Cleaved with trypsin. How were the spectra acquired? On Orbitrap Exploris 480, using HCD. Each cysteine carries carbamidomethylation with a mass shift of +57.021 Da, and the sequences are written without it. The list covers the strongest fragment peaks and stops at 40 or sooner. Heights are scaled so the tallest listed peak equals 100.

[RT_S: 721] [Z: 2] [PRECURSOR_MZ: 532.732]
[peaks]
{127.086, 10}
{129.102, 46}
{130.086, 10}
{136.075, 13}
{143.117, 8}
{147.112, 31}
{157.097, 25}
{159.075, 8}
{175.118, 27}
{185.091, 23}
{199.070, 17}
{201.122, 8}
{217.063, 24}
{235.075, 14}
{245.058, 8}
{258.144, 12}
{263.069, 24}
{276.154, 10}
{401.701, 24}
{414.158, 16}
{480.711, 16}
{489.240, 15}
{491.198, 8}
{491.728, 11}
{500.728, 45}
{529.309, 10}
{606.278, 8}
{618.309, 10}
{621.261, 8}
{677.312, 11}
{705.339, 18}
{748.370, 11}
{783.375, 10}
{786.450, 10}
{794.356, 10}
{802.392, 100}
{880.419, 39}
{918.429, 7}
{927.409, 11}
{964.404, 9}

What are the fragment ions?
147.11: y1
276.15: y2
618.31: y5
705.34: y6
802.39: y7
401.70: y7²⁺
263.07: b2
129.10: y1-H2O
130.09: y1-NH3
258.14: y2-H2O
199.07: b2-CH4SO
245.06: b2-H2O
235.08: a2
500.73: prec-CH4SO²⁺
414.16: int DPSN

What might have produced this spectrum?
{"M[Oxidation]DPSNDIEK": "secure, 99%"}